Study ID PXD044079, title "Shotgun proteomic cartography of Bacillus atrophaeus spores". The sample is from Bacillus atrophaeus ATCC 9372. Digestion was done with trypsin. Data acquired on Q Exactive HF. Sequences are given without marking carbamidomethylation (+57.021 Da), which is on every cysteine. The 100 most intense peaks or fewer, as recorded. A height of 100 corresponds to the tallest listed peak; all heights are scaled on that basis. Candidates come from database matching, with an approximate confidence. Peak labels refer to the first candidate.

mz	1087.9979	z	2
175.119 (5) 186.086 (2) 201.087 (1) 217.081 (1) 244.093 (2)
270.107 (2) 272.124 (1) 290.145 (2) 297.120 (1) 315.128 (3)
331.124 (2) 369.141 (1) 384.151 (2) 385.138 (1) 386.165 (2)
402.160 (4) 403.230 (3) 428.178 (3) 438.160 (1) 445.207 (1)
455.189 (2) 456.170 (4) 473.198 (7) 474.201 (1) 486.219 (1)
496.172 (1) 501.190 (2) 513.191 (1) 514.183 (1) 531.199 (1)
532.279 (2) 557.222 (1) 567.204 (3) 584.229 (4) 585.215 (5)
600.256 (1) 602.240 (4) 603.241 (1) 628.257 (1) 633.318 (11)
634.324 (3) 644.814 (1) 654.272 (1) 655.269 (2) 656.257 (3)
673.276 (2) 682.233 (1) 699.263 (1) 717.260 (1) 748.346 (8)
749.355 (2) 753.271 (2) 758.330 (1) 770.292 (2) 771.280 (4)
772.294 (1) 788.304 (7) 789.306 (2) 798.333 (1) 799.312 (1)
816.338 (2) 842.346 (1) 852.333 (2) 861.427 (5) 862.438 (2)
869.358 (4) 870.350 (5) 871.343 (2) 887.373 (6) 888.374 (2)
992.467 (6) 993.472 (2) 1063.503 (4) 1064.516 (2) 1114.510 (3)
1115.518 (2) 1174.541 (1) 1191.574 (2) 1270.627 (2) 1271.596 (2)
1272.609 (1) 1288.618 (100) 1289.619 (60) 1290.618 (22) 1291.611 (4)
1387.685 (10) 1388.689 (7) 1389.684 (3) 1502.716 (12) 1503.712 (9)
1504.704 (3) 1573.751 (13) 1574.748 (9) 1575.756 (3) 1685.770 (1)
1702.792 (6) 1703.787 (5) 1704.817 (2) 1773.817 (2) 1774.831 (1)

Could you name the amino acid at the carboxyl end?
Arginine, i.e. R.

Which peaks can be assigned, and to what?
y1 +R (175.119), y2 +D (290.145), y3 +L (403.230), y5 +TE (633.318), y6 +D (748.346), y7 +I (861.427), y8 +M (992.467), y9 +A (1063.503), y10 +Q (1191.574), y11 +P (1288.618), y11++ (644.814), y12 +V (1387.685), y13 +D (1502.716), y14 +A (1573.751), y15 +E (1702.792), y16 +A (1773.817), b4 (402.160), b5 +A (473.198), b6 +E (602.240), b7 +A (673.276), b8 +D (788.304), b9 +V (887.373), y10-NH3 (1174.541), y11-NH3 (1271.596), y15-NH3 (1685.770), b3-H2O (270.107), b4-H2O (384.151), b4-NH3 (385.138), b5-H2O (455.189), b5-NH3 (456.170), b6-H2O (584.229), b6-NH3 (585.215), b7-H2O (655.269), b7-NH3 (656.257), b8-H2O (770.292), b8-NH3 (771.280), b9-H2O (869.358), b9-NH3 (870.350), a5 (445.207), internal NA (186.086), internal AE (201.087), internal SE (217.081), internal EN (244.093), internal AEA (272.124), internal ENA-H2O (297.120), internal ENA (315.128), internal SEN (331.124), internal NAEA (386.165), b5 13C (474.201), b6 13C (603.241), y5 13C (634.324), y6 13C (749.355), b8 13C (789.306), y7 13C (862.438), b9 13C (888.374), y8 13C (993.472), y11-NH3 13C (1272.609), y11 13C (1289.619), y11 13C2 (1290.618), y11 13C3 (1291.611), y12 13C (1388.689), y12 13C2 (1389.684), y13 13C (1503.712), y13 13C2 (1504.704), y14 13C (1574.748), y14 13C2 (1575.756), y15 13C (1703.787), y16 13C (1774.831)

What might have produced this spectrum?
ASENAEADVPQAMIDTELDR (99%)

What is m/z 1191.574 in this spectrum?
What appears at m/z 1191.574 is y10, namely the last 10 residues (QAMIDTELDR), charge 1+.